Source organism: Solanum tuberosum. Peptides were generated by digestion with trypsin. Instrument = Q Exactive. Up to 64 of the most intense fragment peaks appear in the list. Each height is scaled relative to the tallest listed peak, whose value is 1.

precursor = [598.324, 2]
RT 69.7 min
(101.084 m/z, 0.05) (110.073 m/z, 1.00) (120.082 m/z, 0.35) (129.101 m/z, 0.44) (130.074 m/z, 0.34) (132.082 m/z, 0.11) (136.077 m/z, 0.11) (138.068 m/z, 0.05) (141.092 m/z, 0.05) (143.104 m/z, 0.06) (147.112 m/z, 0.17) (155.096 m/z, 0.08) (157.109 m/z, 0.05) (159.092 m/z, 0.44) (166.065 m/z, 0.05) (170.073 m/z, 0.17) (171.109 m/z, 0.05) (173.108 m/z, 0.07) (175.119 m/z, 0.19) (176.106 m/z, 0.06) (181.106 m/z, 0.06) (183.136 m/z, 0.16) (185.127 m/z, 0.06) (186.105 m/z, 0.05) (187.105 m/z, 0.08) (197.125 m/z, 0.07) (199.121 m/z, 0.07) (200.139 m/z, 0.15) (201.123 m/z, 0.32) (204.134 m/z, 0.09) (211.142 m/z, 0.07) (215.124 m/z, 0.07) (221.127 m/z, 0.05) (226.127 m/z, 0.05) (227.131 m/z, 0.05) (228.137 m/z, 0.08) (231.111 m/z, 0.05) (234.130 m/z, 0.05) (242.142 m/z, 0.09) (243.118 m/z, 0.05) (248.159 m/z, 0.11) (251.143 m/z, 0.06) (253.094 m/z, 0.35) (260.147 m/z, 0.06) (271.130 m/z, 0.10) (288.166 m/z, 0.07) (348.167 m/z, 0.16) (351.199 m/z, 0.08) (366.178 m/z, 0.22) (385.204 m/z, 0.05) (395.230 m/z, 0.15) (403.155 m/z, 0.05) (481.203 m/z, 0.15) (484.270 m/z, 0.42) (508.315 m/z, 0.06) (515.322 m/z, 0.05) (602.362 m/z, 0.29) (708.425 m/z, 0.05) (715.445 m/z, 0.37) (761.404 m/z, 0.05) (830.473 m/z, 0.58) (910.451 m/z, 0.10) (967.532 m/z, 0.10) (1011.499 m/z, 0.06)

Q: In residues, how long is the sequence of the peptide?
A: Residue count: 10.

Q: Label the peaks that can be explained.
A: y1 175.12, y5 602.36, y6 715.45, y7 830.47, y8 967.53, y8++ 484.27, b3 366.18, b4 481.20, y1-H2O 157.11, b3-H2O 348.17, a2 201.12, internal HD 253.09, imm H 110.07

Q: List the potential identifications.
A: DIHDISLNLR
Confidence in the match: very high, 99%